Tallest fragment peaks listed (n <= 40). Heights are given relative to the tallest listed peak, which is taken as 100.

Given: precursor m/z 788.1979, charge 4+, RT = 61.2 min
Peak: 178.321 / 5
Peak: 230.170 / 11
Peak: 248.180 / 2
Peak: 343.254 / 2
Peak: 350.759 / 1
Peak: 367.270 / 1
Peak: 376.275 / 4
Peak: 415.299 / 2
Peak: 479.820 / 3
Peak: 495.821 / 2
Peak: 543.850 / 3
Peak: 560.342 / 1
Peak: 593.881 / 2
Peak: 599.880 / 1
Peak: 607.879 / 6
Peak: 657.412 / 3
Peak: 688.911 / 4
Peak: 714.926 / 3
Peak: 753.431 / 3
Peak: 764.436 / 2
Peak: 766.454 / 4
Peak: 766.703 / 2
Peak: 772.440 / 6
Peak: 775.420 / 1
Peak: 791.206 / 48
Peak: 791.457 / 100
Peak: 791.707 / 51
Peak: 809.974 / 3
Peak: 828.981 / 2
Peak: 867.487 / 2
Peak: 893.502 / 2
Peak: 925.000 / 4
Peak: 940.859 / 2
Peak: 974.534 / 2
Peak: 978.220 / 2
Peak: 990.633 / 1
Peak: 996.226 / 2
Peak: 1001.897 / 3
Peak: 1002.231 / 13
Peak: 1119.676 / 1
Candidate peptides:
  (+229.16)-SK(+229.16)LEQQVDDLESSLEQEK(+229.16)K(+229.16)	low, 60%
Observed mass: 3148.762 Da
Peak assignments: intact tag 230.170 | y2^2 367.270 | y1 376.275 | y4^2 495.821 | y5^2 560.342 | y6-H2O^2 607.879 | y4 990.633 | y5 1119.676

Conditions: Sampled organism(s): Mus musculus. The sample: strain: C57BL/6J; material: quadriceps muscle; extract: TiO2 phosphopeptide enrichment (acetyl-lysine flow-through); sex: female; mixed groups: young, aged, aged + Corylin, pooled reference. The peptides result from digestion with trypsin. Acquisition instrument: Orbitrap Fusion Lumos.